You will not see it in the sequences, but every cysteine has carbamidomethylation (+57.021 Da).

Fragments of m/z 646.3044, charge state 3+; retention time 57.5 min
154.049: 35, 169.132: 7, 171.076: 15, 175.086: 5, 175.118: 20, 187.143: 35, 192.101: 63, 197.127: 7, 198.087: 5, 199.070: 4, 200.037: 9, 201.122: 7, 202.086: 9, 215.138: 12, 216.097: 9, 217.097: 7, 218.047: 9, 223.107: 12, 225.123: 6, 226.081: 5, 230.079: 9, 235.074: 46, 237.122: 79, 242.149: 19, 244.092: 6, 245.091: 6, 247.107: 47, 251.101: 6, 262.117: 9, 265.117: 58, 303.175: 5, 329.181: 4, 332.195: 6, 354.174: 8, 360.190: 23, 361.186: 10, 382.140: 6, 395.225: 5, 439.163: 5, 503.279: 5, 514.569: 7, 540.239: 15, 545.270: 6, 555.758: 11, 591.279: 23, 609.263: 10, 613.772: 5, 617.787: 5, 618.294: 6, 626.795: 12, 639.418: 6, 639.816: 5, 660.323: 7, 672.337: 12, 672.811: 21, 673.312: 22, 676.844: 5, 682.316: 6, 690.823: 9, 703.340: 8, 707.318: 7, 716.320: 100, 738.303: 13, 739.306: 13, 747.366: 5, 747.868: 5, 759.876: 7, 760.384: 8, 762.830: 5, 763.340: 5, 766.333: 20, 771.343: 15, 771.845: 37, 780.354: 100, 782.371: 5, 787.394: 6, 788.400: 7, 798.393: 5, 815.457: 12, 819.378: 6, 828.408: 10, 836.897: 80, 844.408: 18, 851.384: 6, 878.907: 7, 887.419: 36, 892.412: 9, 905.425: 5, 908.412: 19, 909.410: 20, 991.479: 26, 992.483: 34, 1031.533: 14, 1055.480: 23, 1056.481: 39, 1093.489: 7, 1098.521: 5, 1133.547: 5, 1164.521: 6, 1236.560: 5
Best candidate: none found

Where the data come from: The proteins underwent trypsin digestion. Instrument used: Q Exactive.